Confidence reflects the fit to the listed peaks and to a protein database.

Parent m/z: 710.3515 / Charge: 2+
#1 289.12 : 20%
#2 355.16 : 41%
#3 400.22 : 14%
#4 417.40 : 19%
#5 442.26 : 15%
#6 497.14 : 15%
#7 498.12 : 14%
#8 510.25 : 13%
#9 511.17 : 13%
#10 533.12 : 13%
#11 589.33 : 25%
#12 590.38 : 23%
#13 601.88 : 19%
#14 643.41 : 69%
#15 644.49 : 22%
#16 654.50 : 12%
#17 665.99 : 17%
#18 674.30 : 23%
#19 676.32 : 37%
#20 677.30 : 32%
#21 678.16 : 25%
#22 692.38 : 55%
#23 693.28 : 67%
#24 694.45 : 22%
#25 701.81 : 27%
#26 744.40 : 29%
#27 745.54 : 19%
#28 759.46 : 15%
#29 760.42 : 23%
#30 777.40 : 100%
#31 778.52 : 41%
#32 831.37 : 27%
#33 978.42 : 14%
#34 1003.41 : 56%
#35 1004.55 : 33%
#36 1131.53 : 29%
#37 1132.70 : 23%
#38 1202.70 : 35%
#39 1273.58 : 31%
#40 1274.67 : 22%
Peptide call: (cam)-NNRFSTPEQAAK, 75%
Observed mass: 1418.688 Da
Interpreted peaks: 289.12: y3, 417.40: y4, 643.41: y6, 744.40: y7, 831.37: y8, 978.42: y9, 442.26: b3, 589.33: b4, 676.32: b5, 777.40: b6, 1003.41: b8, 1131.53: b9, 1202.70: b10, 601.88: b10(2+), 1273.58: b11, 400.22: y4-17, 759.46: b6-18, 760.42: b6-17, 644.49: y6 13C, 778.52: b6 13C, 1004.55: b8 13C, 1132.70: b9 13C, 1274.67: b11 13C

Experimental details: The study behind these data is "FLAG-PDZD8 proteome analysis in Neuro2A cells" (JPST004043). The sample was obtained from Mus musculus. For digestion, trypsin was used. MS used: LTQ Orbitrap. Expect fragment mass errors of up to 0.5 m/z.